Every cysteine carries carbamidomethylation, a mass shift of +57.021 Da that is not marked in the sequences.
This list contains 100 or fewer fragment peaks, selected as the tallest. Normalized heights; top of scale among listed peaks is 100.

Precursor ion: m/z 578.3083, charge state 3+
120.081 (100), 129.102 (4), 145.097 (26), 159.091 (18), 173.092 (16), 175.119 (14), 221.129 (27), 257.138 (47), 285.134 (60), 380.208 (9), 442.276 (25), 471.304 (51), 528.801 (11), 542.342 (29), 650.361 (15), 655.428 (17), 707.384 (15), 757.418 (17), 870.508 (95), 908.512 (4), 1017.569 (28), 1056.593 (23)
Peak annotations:
175.119,y1
471.304,y4
542.342,y5
655.428,y6
870.508,y8
1056.593,y9
528.801,y9^2
650.361,y12^2
707.384,y13^2
173.092,b2
145.097,a2
120.081,immonium F
159.091,immonium W
Rank 1: ATFNSGVWSQLAPAKR - almost certain
Elemental formula: C78H121N23O22 | Explained intensity: 66% | Bonds covered: 9 of 15 | Protein match: 4-guanidinobutyraldehyde dehydrogenase (kauB, Q88CA3) | Location: 68-83 | Observed mass: 1731.903 Da | Stretches of unproven order: A1-T2, S5-V7, S9-Q10, P13-K15

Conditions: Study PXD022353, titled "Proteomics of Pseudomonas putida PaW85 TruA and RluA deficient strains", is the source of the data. Sample source (organism): Pseudomonas putida KT2440. Conditions of this sample: strain: PaW85 (KT2440 isogenic); material: whole cells; genotype: wild type; medium: M9 glucose + casamino acids; time: mid-log phase. Digestion of the proteins employed trypsin. Data were collected on LTQ Orbitrap XL.